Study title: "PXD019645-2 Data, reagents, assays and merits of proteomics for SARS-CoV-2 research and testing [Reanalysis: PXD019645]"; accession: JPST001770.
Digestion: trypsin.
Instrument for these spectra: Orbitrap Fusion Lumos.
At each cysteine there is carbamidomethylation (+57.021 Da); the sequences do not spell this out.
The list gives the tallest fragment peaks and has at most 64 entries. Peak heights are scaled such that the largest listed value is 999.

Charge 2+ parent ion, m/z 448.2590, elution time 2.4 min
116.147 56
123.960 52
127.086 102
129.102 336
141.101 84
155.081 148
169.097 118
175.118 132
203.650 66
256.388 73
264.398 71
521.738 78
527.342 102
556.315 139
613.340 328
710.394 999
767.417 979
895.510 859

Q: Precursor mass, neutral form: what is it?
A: With 1.00728 as the proton mass, (m/z − 1.00728) × 2 = 894.503 Da.

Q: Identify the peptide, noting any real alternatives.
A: KGPGGGAPVR
Assignment confidence: firm, 99%

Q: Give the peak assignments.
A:
y(8): 710.394
y(9): 767.417
prec: 895.510
y(7): 613.340
int(GP): 155.081
y(6): 556.315
y(1): 175.118
b(2)-17: 169.097
int(GP-28): 127.086

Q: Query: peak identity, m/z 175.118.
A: The ion observed at m/z 175.118 is y(1). It represents the last residue (R), charge 1+.

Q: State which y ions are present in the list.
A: y1, y6, y7, y8 and y9.

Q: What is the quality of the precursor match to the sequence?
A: By calculation the m/z is 448.2591, which means an error of -0.1 ppm.